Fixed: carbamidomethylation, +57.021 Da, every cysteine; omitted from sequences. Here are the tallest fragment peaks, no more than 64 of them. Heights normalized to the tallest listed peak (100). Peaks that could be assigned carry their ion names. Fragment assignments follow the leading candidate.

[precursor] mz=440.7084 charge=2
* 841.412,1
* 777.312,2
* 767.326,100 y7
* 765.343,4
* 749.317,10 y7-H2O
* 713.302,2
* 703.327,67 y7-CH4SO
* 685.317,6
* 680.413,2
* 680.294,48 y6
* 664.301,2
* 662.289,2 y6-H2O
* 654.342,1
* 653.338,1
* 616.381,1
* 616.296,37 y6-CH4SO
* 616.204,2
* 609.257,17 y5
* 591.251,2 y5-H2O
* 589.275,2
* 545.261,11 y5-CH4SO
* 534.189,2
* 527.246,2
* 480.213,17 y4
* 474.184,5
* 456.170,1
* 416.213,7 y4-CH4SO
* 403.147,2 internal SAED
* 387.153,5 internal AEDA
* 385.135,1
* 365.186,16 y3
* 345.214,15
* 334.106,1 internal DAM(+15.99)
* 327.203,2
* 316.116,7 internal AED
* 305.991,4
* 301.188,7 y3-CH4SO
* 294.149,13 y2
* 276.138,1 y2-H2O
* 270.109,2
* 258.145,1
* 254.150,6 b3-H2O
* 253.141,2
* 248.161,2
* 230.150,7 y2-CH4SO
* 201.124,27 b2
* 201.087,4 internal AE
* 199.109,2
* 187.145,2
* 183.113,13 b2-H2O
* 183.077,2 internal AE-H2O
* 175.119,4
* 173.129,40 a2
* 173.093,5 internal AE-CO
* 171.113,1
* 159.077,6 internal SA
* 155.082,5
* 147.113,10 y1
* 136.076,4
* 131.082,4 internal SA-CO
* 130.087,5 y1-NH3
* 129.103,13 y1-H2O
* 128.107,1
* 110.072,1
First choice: ISAEDAM(+15.99)K
ID confidence: 0.99
Mods: oxidation on M7
Elemental formula: C35H61N9O15S
Mass error: +1.7 ppm
Intensity explained: 86%
Protein: Cyclin-dependent kinase 16 (CDK16, Q00536)
Location: 435-442
Stretches of unproven order: none

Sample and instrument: Sample: Homo sapiens. enzyme=trypsin. Fragmentation type: HCD.